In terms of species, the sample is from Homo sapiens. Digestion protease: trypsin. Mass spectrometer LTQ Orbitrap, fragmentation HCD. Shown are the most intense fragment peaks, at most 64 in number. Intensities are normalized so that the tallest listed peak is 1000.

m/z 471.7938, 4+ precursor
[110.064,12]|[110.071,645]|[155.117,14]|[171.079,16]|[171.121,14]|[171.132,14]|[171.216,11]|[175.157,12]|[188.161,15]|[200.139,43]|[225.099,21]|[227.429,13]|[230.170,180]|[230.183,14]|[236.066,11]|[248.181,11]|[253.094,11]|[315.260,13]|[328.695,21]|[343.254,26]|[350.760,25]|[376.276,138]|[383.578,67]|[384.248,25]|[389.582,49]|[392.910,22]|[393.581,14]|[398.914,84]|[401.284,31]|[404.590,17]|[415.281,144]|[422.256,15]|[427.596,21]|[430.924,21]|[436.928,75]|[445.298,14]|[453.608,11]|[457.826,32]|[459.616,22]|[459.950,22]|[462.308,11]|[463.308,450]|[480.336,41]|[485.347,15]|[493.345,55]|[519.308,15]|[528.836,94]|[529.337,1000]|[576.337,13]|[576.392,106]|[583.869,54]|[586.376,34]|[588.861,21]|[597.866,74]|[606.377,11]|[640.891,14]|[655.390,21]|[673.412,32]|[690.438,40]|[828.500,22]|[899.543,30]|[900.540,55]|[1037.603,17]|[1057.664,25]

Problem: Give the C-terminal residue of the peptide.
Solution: Lysine, symbol K.

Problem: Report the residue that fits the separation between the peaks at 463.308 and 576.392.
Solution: A gap of 113.084 fits leucine or isoleucine (L/I), residue mass 113.084.

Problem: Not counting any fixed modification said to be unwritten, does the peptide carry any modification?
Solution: Yes, the peptide bears a TMT 6/10/11-plex tag on the N-terminus, a TMT 6/10/11-plex tag on K2 and a TMT 6/10/11-plex tag on K10.

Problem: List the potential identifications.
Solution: [+229.1629]-IK[+229.1629]ELDHNISK[+229.1629]
Probability correct: 99%

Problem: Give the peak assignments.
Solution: imm. H (110.071); int DH-CO (225.099); whole tag (230.170); int DH (253.094); a1+ (315.260); b1+ (343.254); b2++ (350.760); y1+ (376.276); b6+++ (398.914); b3++ (415.281); b7+++ (436.928); y2-H2O+ (445.298); y2+ (463.308); b5++ (529.337); y3+ (576.392); b6-H2O++ (588.861); b6++ (597.866); y4-NH3+ (673.412); y4+ (690.438); y7-H2O+ (1037.603); b5+ (1057.664)